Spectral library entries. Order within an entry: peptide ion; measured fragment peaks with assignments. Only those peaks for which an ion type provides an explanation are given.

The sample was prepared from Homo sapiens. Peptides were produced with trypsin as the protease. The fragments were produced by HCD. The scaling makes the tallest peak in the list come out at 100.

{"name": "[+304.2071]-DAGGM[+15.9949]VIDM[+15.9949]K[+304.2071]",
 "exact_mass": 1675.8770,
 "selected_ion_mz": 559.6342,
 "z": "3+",
 "m_z": [201.123, 229.119, 263.070, 267.683, 299.683, 305.215, 325.197, 357.196, 420.244, 451.321, 491.279, 534.358, 548.301, 577.327, 598.354, 605.322, 649.385, 688.359, 695.368, 713.382, 752.357, 762.469, 787.427, 823.430, 826.465, 851.426],
 "I": [1, 2, 2, 5, 3, 8, 8, 2, 7, 28, 6, 16, 8, 2, 11, 100, 41, 24, 3, 25, 69, 9, 9, 7, 3, 20],
 "label": ["internal ID-CO", "internal ID", "internal DM[+15.9949]", "y2-CH4SO++", "y2++", "intact tag", "y3-CH4SO++", "y3++", "b1", "y1", "b2", "y2-CH4SO", "b3", "a4", "y2", "b4", "y3-CH4SO", "b5-CH4SO", "y3-H2O", "y3", "b5", "y4-CH4SO", "b6-CH4SO", "a6", "y4", "b6"]}
Posterior probability: 99%

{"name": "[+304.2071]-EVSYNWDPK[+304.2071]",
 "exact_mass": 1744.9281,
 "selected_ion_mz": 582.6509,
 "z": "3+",
 "m_z": [136.076, 159.092, 223.108, 233.092, 251.102, 273.135, 274.690, 278.113, 301.129, 302.113, 305.215, 406.263, 416.155, 434.258, 451.321, 505.331, 533.326, 548.373, 555.283, 592.364, 602.347, 620.357, 663.400, 755.426, 765.411, 783.421, 869.469, 897.463],
 "I": [58, 65, 6, 1, 2, 4, 33, 5, 4, 3, 8, 4, 2, 28, 44, 5, 24, 100, 2, 4, 20, 42, 10, 9, 7, 16, 6, 28],
 "label": ["imm(Y)", "imm(W)", "internal SY-CO", "internal SY-H2O", "internal SY", "internal NW-CO", "y2++", "internal YN", "internal NW", "internal WD", "intact tag", "a1", "internal NWD", "b1", "y1", "a2", "b2", "y2", "y6-NH3++", "a3", "b3-H2O", "b3", "y3", "a4", "b4-H2O", "b4", "a5", "b5"]}
Posterior probability: 99%